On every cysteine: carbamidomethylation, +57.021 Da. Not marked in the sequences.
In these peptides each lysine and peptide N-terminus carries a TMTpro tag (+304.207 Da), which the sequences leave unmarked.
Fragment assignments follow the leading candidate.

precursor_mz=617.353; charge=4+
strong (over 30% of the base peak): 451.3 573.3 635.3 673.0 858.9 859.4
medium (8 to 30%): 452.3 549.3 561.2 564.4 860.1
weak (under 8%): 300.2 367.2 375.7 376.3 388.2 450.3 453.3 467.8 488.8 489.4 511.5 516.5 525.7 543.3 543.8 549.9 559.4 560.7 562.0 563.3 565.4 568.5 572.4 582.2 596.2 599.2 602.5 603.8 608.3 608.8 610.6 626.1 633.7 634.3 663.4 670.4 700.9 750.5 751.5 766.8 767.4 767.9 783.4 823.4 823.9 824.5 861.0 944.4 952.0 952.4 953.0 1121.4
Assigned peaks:
mz,ion
375.7,y3²⁺
451.3,y1
452.3,y1 iso1
564.4,y2
565.4,y2 iso1
750.5,y3
751.5,y3 iso1
766.8,b11²⁺
859.4,b13²⁺
952.0,b14²⁺
Peptide candidates:
1. AVEHVYEATLDLAWLK (near certain, 99%)
Modified residues: only the fixed ones; Molecular formula: C103[13C]14H182N22[15N]4O31; Matched intensity: 34%; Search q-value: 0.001; Protein: Mannosylglycerate hydrolase MGH1-like glycoside hydrolase domain-containing protein (KY5_0712, A0A291Q1W1); Protein positions: 120-135; Order not shown by the fragments: A1-D11, L12-A13

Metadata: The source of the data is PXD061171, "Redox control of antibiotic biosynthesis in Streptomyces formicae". Taxonomy: Streptomyces formicae. Conditions of this sample: material: whole-cell biomass; medium: SFM agar; time: 5 days growth. Peptides were produced with trypsin as the protease. Instrument: Orbitrap Eclipse; fragmentation: CID. Low-resolution MS/MS; allow 0.5 m/z on fragment masses.